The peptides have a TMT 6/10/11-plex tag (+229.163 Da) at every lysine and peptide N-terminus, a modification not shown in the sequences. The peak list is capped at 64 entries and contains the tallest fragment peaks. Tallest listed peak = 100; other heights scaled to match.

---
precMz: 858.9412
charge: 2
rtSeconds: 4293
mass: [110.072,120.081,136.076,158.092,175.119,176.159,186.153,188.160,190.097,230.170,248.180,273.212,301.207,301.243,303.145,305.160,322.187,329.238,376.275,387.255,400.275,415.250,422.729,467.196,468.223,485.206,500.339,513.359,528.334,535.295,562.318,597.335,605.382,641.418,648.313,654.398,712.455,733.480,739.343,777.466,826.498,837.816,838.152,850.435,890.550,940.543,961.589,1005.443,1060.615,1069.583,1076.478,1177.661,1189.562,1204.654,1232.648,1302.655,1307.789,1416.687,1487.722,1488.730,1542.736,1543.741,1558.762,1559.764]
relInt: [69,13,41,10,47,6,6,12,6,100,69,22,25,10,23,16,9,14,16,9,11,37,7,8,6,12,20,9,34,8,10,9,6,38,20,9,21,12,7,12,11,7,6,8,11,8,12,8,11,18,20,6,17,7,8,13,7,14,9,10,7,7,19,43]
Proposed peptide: ANLLANNEYYFR
Certainty: almost certain
PTMs: only the fixed ones
Theoretical neutral mass: 1715.8834 Da
Mass error: -9.1 ppm
Explained intensity: 54%
Backbone bonds with an ion: 11 of 11
From protein: Titin (TTN, A0A5F5PKC5)
Residues: 18952-18963
Species: Equus caballus
Measured neutral mass: 1715.868 Da
Order not shown by the fragments: none
Peak identities: immonium F (120.08) | immonium Y (136.08) | y1-NH3 (158.09) | y1 (175.12) | cleaved tag (230.17) | a1 (273.21) | b1 (301.21) | y2-NH3 (305.16) | y2 (322.19) | a2 (387.26) | b2 (415.25) | y3-NH3 (468.22) | a3 (500.34) | b3 (528.33) | b4 (641.42) | y4 (648.31) | b5 (712.46) | b6 (826.50) | prec-NH3^2 (850.44) | b7 (940.54) | y7 (1005.44) | b8 (1069.58) | y8 (1076.48) | y9 (1189.56) | a9 (1204.65) | b9 (1232.65) | y10 (1302.66) | y11 (1416.69)

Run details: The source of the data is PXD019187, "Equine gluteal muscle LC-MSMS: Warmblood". Material from Equus caballus was analysed. Snap-frozen gluteal muscle in RIPA buffer; FASP trypsin digest; C18 desalting; TMT10 labelling, pooled; OFFGEL fractionation into 12 fractions; EASY-nLC 1200 C18 nano-LC; Q Exactive HF-X, top 20 HCD. Recorded for this sample: strain: Warmblood; material: gluteus medius muscle; mixed groups: myofibrillar myopathy and control horses in one TMT10 set; extract: RIPA buffer protein extract, tryptic peptides. Digestion enzyme: trypsin.